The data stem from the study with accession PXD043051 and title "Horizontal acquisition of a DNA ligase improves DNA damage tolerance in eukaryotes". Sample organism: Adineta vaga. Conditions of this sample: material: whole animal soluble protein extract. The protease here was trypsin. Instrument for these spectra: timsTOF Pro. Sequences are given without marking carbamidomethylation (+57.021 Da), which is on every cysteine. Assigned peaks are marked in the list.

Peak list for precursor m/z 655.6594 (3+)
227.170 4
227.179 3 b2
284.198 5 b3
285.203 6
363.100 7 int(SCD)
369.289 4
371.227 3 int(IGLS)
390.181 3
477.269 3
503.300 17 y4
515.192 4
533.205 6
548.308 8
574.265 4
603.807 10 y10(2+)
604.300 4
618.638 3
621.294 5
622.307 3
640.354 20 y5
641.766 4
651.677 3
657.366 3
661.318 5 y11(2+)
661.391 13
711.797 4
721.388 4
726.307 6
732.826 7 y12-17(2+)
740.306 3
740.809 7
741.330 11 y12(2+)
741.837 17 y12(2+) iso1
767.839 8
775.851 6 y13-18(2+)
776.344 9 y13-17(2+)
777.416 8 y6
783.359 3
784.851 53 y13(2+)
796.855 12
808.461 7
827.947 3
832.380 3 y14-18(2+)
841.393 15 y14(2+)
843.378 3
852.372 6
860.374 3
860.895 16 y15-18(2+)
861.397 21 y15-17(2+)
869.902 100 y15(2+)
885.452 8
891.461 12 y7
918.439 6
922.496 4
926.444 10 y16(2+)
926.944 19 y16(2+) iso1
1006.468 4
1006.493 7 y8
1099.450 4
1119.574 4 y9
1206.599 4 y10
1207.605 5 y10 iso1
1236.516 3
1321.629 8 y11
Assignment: LIGLSCDSLDNHHGWIK
Match probability: 0.50
Close rivals: LIGLSCDSIDNHHGWIK (0.50)
Mass alone cannot separate the I and L versions.